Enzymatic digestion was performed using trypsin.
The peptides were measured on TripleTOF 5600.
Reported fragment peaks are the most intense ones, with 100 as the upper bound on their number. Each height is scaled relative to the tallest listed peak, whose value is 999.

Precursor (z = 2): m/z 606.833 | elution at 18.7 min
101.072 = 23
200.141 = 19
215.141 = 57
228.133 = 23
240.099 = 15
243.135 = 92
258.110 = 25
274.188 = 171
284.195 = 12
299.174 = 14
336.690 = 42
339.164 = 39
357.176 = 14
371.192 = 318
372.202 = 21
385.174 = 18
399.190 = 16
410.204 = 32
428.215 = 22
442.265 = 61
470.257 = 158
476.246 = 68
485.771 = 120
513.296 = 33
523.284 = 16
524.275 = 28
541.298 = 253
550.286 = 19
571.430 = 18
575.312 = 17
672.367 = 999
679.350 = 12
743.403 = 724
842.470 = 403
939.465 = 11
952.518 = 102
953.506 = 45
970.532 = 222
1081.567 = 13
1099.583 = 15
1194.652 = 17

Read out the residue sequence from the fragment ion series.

The 2+ precursor ion, m/z 606.833, has neutral mass 1211.651 Da.

In the y series, reading runs from the C-terminus and begins at water plus a proton (19.018):
y2 274.188: +255.170 = a mass that would fit R + V
y4 476.246: +202.058 = a mass that would fit A + M, or D + S
y5 575.312: +99.066 = V
y6 672.367: +97.055 = P
y7 743.403: +71.036 = A
y8 842.470: +99.067 = V
y9 970.532: +128.062 = Q
y10 1099.583: +129.051 = E
MH+ minus the last y ion: 113.08 = L/I

Here is the b series, read from the N-terminus and starting from a proton (1.007):
b2 243.135: +242.128 = a mass that would fit E + L/I, or K + N
b3 371.192: +128.057 = Q
b4 470.257: +99.065 = V
b5 541.298: +71.041 = A
b ion 939.465: +398.167 = residues left unassigned
Last b -> MH+ - H2O (whole peptide): 255.18 = a mass that would fit R + V

That gives LEQVAPV(202.058 Da)(255.170 Da); these steps do not settle the rest. I and L are not distinguished.

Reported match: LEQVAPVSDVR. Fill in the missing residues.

Gap 202.058 -> SD (202.059)
Gap 255.170 -> VR (255.170)
Its calculated mass is 1211.651 Da, and the precursor gives 1211.651.

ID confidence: 99%
Interpreted peaks: 672.367 = y6, 743.403 = y7, 842.470 = y8, 371.192 = b3, 541.298 = b5, 970.532 = y9, 274.188 = y2, 470.257 = b4, 485.771 = y9++, 952.518 = y9-H2O, 243.135 = b2, 476.246 = y4, 442.265 = a4, 215.141 = a2, 953.506 = y9-NH3, 336.690 = y6++, 339.164 = int. EQV-H2O, 513.296 = a5, 524.275 = b5-NH3, 258.110 = int. EQ, 228.133 = int. QV, 101.072 = imm Q, 428.215 = int. EQVA, 372.202 = y7++, 550.286 = y10++, 200.141 = int. QV-CO, 575.312 = y5, 523.284 = b5-H2O, 399.190 = int. PVSD, 240.099 = int. EQ-H2O, 1099.583 = y10, 357.176 = int. EQV, 299.174 = int. QVA, 1081.567 = y10-H2O, 939.465 = b9